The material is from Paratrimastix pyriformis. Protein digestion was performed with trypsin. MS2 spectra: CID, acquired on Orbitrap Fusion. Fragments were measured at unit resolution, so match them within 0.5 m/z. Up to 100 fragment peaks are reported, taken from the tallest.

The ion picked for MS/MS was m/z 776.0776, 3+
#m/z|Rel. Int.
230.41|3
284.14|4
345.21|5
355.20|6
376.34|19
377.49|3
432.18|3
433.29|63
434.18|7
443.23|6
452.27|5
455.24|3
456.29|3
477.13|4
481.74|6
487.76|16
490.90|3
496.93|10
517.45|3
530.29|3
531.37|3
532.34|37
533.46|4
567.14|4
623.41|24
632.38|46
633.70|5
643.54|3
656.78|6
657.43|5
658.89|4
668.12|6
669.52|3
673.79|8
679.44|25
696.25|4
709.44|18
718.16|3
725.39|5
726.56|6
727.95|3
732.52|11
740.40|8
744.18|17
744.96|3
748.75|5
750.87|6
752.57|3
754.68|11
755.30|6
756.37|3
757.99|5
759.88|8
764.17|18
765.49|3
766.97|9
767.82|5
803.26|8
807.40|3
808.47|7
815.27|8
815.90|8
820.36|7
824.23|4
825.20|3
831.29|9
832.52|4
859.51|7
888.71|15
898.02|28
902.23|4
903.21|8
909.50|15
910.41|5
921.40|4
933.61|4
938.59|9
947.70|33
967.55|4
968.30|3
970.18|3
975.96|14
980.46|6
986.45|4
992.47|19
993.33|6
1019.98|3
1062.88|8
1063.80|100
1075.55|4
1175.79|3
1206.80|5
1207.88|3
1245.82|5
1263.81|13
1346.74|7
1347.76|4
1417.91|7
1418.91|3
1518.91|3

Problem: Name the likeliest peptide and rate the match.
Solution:
1. [TMT6plex]-TWTTTTAAPWATEM[Oxidation]VGK[TMT6plex] (firm, 99%)

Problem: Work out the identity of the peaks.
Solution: y1 376.34, y1 13C 377.49, y2 433.29, y2 13C 434.18, y6 2+ 455.24, b7 2+ 496.93, b2 517.45, y3 532.34, y3 13C 533.46, y9-H2O 2+ 623.41, y9 2+ 632.38, b10 2+ 673.79, y4 679.44, b11 2+ 709.44, b12 2+ 759.88, y5 808.47, b13-H2O 2+ or b13-NH3 2+ 815.90, b14 2+ 898.02, y6 909.50, y6 13C 910.41, b15-H2O 2+ 938.59, b15 2+ 947.70, b16 2+ 975.96, y7 980.46, b7 992.47, b7 13C 993.33, y9 1263.81, b10 1346.74, b10 13C 1347.76, b12 1518.91

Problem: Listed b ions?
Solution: b2, b7, b10, b11, b12, b14, b15 and b16.

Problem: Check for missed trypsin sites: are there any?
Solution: No site was missed.

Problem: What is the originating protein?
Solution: Uncharacterized protein (PAPYR_289, A0ABQ8UVY1), residues 741 to 757.